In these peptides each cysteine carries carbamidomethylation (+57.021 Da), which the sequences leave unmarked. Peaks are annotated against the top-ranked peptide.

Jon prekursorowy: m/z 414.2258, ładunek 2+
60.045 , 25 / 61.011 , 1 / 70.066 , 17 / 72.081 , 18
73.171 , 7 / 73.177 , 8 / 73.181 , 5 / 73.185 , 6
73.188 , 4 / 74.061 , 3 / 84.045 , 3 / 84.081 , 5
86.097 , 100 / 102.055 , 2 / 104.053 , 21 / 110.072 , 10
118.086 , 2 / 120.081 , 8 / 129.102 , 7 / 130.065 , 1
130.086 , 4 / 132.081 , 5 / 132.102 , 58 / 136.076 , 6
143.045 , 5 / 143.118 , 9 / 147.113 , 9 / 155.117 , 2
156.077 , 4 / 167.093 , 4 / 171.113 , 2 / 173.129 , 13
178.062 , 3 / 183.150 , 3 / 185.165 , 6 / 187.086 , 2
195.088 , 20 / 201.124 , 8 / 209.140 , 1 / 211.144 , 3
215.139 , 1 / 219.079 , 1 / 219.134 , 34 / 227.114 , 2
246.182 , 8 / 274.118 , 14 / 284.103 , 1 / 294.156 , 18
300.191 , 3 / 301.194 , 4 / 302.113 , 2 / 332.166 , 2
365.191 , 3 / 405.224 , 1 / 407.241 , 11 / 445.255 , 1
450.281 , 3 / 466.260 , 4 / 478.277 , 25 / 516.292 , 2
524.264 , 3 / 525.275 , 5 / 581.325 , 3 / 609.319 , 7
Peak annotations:
ion	m/z
y1	132.10
y2	219.13
b2	195.09
b3	294.16
b4	407.24
b5	478.28
b6	609.32
y2-H2O	201.12
y3-H2O	332.17
a2	167.09
a5	450.28
a6	581.33
parent-H2O 2+	405.22
MS internal	219.08
imm(S)	60.05
imm(V)	72.08
imm(L/I)	86.10
imm(M)	104.05
imm(H)	110.07
Top hit: GHVLAMSL, high, 98%
Mods: none | Chemical formula: C36H62N10O10S | Calculated mass: 826.4371 Da | Bonds covered: 6 of 7 | Source protein: Opine dehydrogenase domain-containing protein (NEMVEDRAFT_v1g179381, A7RLH1) | Protein positions: 202-209 | Neutral mass: 826.437 Da | Residues whose order the peaks leave open: G1-H2

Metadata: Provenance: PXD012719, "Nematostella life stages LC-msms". Organism(s): Nematostella vectensis. Cleaved with trypsin. Acquisition was done on Q Exactive. Note that fragments of known charge are reported as if singly charged.